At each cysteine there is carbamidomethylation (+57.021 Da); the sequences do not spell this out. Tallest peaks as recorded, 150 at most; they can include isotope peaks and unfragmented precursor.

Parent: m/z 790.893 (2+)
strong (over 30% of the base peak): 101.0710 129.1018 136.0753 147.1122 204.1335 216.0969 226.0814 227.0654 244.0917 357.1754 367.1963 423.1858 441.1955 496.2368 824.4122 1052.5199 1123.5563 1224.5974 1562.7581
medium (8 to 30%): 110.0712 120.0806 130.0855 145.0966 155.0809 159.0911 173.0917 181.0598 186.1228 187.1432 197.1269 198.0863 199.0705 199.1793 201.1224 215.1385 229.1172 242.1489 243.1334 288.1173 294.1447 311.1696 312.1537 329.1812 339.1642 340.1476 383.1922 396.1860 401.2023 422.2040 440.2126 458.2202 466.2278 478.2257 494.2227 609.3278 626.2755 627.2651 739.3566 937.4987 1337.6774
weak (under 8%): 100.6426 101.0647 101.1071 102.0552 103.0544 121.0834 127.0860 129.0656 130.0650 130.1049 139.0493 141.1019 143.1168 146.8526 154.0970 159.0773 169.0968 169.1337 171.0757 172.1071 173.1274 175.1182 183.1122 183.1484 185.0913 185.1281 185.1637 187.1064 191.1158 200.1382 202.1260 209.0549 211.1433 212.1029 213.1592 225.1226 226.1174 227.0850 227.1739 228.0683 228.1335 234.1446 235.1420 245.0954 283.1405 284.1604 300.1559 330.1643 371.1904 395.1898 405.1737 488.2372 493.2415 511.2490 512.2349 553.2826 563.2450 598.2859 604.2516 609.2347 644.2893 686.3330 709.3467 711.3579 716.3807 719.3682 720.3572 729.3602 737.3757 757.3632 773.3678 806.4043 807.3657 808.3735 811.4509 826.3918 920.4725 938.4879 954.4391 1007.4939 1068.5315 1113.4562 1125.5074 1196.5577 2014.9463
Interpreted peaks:
101.0710 → a1
101.1071 → immonium K
102.0552 → immonium E
129.1018 → y1-H2O
130.0855 → y1-NH3
130.1049 → y1-H2O isotope
136.0753 → immonium Y
145.0966 → TA-CO internal
147.1122 → y1
155.0809 → TA-H2O internal
173.0917 → TA internal
173.1274 → LS-CO internal
183.1122 → LS-H2O internal
186.1228 → y2-H2O
187.1064 → y2-NH3
187.1432 → LT-CO internal
197.1269 → LT-H2O internal
201.1224 → LS internal
202.1260 → LS internal isotope
204.1335 → y2
215.1385 → LT internal
216.0969 → a2
225.1226 → LE-H2O internal
226.0814 → b2-H2O
227.0654 → b2-NH3
227.0850 → b2-H2O isotope
228.0683 → b2-NH3 isotope
229.1172 → DL internal
242.1489 → QL internal
243.1334 → LE internal
244.0917 → b2
245.0954 → b2 isotope
288.1173 → TAD internal
300.1559 → ADL internal
312.1537 → DLT-H2O internal
329.1812 → a3
330.1643 → DLT internal
339.1642 → b3-H2O
340.1476 → b3-NH3
357.1754 → b3
367.1963 → y3
371.1904 → QLE internal
401.2023 → DLTA internal
440.2126 → b4-H2O
441.1955 → b4-NH3
458.2202 → b4
478.2257 → y4-H2O
496.2368 → y4
511.2490 → b5-H2O
512.2349 → b5-NH3
553.2826 → y10-H2O++
609.3278 → y5
626.2755 → b6-H2O
627.2651 → b6-NH3
644.2893 → b6
719.3682 → y6-H2O
720.3572 → y6-NH3
737.3757 → y6
739.3566 → b7-H2O
757.3632 → b7
806.4043 → y7-H2O
824.4122 → y7
826.3918 → b8-H2O
920.4725 → y8-NH3
937.4987 → y8
954.4391 → b9-H2O
1052.5199 → y9
1123.5563 → y10
1224.5974 → y11
1337.6774 → y12
Candidate: QDLTADLSQLEYGK
Posterior probability: 99%
Elemental formula: C68H109N17O26 | Monoisotopic mass: 1579.7730 Da | Share of listed intensity explained: 72% | Backbone bonds with an ion: 12 of 13 | Residues the ladder does not order: Q1-D2

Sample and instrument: The proteins had been digested by trypsin. Note that the instrument was Q Exactive. Fragments with a clear isotope pattern were recalculated as singly charged ions.